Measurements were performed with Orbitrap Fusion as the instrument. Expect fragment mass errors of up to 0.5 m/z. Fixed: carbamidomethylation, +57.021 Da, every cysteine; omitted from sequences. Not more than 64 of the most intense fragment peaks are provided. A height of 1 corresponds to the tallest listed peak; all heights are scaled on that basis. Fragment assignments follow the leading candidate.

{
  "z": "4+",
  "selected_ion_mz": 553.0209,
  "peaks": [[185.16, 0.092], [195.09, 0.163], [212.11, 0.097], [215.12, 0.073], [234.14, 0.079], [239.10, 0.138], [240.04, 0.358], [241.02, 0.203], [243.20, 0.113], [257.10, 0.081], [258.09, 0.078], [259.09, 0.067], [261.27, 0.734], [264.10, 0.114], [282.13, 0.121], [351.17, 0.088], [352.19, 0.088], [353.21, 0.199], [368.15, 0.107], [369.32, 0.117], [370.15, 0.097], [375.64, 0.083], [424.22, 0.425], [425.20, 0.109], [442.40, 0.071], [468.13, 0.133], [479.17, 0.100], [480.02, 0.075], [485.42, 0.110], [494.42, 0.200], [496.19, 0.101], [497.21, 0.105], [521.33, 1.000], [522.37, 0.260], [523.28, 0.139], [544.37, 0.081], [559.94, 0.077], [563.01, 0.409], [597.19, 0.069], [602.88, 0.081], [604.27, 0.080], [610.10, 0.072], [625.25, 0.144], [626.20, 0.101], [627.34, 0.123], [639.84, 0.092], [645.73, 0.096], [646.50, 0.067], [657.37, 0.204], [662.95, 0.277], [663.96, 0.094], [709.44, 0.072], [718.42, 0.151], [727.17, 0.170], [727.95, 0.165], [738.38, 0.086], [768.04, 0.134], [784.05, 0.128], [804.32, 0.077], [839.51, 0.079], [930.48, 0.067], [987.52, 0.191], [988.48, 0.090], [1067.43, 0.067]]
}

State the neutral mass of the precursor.
It is 2208.054 Da, since (m/z − 1.00728) × 4 gives that value.

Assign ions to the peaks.
185.16	y1
239.10	b2-H2O
240.04	b2-NH3
257.10	b2
261.27	y5^2
282.13	y2
353.21	y3
368.15	b3-NH3
424.22	y4
425.20	y4 iso1
442.40	y13^3
485.42	y10-H2O^2 or y14^3
494.42	y10^2
496.19	b4-H2O
497.21	b4-NH3
521.33	y5
522.37	y5 iso1
563.01	y11^2
625.25	b5-H2O
627.34	y12^2
657.37	y6
662.95	y13^2
738.38	b6-H2O
768.04	b14-H2O^2
784.05	y15^2
839.51	y16-H2O^2
930.48	y9
987.52	y10
988.48	y10 iso1
1067.43	b9-H2O

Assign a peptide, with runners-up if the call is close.
QQQEELEAEHGTGDK(+8)PAAPR(+10)
ID confidence: confident

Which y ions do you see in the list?
y1, y2, y3, y4, y5, y6, y9, y10, y11, y12, y13 and y15.

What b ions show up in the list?
b2.